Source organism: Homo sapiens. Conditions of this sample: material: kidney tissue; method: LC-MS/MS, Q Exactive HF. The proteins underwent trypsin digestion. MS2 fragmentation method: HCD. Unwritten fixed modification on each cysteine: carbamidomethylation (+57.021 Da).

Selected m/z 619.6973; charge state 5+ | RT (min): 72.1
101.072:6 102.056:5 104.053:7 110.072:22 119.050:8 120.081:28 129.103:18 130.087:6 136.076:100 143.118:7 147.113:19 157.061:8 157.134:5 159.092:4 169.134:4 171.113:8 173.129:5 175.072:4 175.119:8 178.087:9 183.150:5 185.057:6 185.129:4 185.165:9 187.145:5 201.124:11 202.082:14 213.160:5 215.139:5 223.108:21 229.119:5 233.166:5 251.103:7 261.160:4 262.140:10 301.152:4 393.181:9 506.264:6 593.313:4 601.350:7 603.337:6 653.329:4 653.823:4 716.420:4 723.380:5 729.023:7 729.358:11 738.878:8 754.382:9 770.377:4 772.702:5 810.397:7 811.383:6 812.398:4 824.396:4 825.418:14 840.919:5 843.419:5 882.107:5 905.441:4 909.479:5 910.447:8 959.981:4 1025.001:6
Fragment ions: 101.072 [immonium Q], 102.056 [immonium E], 104.053 [immonium M], 110.072 [immonium H], 120.081 [immonium F], 129.103 [y1-H2O+], 130.087 [y1-NH3+], 136.076 [immonium Y], 147.113 [y1+], 157.134 [int(LA-CO)], 185.129 [int(LA)], 185.165 [int(VI-CO)], 202.082 [int(SN)], 213.160 [int(VI)], 223.108 [a2+], 233.166 [int(FI-CO)], 251.103 [b2+], 261.160 [int(FI)], 262.140 [y2+], 301.152 [int(SNV)], 393.181 [y3+], 506.264 [y4+], 593.313 [y10-H2O++], 653.329 [y5+], 729.023 [y18+++], 729.358 [y18+++ M+1], 754.382 [y6+], 772.702 [y19+++], 810.397 [y20+++], 825.418 [y7+], 843.419 [y21+++], 910.447 [y23+++], 959.981 [y16++]
ID: YSNSNVIMHETSQYHVQHLATFIMDK via the M+1 peak (0.90)
Share of listed intensity explained: 69%; From protein: Epidermal growth factor receptor kinase substrate 8-like protein 2 (EPS8L2, Q9H6S3); Position in protein: 39-64; Organism: Homo sapiens; Measured neutral mass: 3093.450 Da (M+1 peak); Order not fixed by the main ion series: Y1-S2, S4-N5, H9-E10, T11-L19